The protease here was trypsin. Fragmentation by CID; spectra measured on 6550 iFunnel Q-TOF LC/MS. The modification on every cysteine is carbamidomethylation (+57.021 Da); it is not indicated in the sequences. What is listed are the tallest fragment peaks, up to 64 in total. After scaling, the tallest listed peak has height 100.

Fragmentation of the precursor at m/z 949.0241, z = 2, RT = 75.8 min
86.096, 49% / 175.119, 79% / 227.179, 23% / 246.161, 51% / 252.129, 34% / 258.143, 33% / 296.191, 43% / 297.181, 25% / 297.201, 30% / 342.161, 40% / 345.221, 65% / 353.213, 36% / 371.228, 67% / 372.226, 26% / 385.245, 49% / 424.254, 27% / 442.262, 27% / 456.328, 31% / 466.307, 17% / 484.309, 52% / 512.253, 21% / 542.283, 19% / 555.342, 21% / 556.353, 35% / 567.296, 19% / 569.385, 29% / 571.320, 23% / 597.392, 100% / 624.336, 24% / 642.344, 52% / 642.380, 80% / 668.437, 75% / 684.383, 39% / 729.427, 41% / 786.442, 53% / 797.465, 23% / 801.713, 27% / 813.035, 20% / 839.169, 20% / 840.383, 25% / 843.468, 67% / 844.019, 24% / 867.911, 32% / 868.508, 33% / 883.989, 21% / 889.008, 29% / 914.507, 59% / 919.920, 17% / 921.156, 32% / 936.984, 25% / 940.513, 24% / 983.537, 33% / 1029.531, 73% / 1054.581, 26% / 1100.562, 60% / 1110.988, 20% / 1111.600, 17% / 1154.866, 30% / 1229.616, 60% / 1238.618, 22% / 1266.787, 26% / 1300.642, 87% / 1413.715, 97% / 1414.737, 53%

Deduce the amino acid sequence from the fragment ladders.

Neutral mass 1896.034 Da (precursor m/z 949.0241, 2+).

y ladder, read from the C-terminal end, beginning with water plus a proton (19.018):
y1 175.119: +156.101 = R
y3 345.221: +170.102 = possibly A + V, or G + L/I
y 729.427: +384.206 = a gap, not read here
y 786.442: +57.015 = G
y 843.468: +57.026 = G
y 914.507: +71.039 = A
y 1029.531: +115.024 = D
y 1100.562: +71.031 = A
y 1229.616: +129.054 = E
y 1300.642: +71.026 = A
y 1413.715: +113.073 = L/I
How far from the last y ion to MH+? 483.33 = a gap, not read here

The b ladder begins at 1.007 (a proton) and is read from the N-terminus:
b2 227.179: +226.172 = tentatively L/I + L/I
b4 385.245: +158.066 = possibly A + S, or G + T
b5 484.309: +99.064 = V
b6 597.392: +113.083 = L/I
b7 668.437: +71.045 = A
b8 797.465: +129.028 = E
b9 868.508: +71.043 = A
b10 983.537: +115.029 = D
b11 1054.581: +71.044 = A
b12 1111.600: +57.019 = G

Partial sequence: (226.172 Da)(158.066 Da)VLAEADAGG(384.206 Da)(170.102 Da)R. Read L as L or I.

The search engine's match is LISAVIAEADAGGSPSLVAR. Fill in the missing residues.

- LI: calculated 226.168, observed 226.172
- SA: calculated 158.069, observed 158.066
- SPSL: calculated 384.201, observed 384.206
- VA: calculated 170.106, observed 170.102
Total: 1896.032 Da calculated, 1896.034 Da from the precursor.

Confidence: 99%
Ion assignments:
86.10: Imm-L/I
175.12: y1
227.18: b2
258.14: int SAV
345.22: y3
371.23: int ISAV
385.25: b4
466.31: b5-H2O
484.31: b5
542.28: y12-NH3++
597.39: b6
668.44: b7
729.43: y7
786.44: y8
797.47: b8
843.47: y9
868.51: b9
914.51: y10
940.51: prec-NH3++
983.54: b10
1029.53: y11
1054.58: b11
1100.56: y12
1111.60: b12
1229.62: y13
1300.64: y14
1413.72: y15